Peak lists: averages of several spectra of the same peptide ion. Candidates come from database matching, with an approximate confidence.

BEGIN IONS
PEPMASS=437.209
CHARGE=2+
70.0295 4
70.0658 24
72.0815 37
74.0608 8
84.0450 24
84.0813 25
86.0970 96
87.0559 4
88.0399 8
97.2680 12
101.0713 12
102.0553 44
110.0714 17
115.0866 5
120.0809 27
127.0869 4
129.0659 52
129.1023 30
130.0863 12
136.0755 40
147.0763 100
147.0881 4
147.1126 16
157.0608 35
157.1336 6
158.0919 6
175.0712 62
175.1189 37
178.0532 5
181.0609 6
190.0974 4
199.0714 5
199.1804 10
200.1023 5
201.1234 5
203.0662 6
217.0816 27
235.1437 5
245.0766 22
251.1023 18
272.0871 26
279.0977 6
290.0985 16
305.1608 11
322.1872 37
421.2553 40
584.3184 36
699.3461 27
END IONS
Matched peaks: 175.1189 is y1; 322.1872 is y2; 421.2553 is y3; 584.3184 is y4; 699.3461 is y5; 175.0712 is b2; 290.0985 is b3; 158.0919 is y1-NH3; 305.1608 is y2-NH3; 157.0608 is b2-H2O; 272.0871 is b3-H2O; 147.0763 is a2; 203.0662 is internal SD; 251.1023 is internal DY-CO; 279.0977 is internal DY; 72.0815 is immonium V; 88.0399 is immonium D; 120.0809 is immonium F; 136.0755 is immonium Y
Top candidate: SSDYVFR, probability 99%
Chemical formula: C39H56N10O13
Share of listed intensity explained: 54%
Bond coverage: 5 of 6
Order taken from the database: none

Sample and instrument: Sample from Escherichia coli. Fragmentation | HCD.